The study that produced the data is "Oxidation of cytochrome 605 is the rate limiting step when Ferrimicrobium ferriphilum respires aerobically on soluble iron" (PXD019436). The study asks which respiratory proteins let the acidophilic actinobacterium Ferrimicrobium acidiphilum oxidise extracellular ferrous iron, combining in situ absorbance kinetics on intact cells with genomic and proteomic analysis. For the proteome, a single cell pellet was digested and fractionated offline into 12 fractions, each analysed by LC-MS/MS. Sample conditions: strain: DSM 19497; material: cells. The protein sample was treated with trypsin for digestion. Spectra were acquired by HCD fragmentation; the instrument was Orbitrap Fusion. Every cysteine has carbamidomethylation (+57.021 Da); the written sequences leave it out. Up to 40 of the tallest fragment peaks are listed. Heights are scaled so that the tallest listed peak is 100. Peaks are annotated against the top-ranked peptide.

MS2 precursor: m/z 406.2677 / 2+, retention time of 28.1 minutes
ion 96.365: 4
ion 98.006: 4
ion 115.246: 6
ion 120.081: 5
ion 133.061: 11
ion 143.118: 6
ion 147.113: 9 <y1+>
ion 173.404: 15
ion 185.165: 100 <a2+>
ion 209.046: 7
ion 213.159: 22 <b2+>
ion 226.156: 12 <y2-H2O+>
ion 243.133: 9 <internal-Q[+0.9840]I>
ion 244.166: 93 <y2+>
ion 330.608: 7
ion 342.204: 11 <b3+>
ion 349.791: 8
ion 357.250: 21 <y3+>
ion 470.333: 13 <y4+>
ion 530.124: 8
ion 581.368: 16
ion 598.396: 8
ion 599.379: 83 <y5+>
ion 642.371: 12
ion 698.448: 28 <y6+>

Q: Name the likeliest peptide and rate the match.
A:
1) LVQ[+0.9840]ILPK 99%

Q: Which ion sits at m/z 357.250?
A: At m/z 357.250: y3+, corresponding to the last 3 residues (LPK), charge 1+.

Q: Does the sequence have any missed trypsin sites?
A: None.

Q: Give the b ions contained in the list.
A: b2 and b3.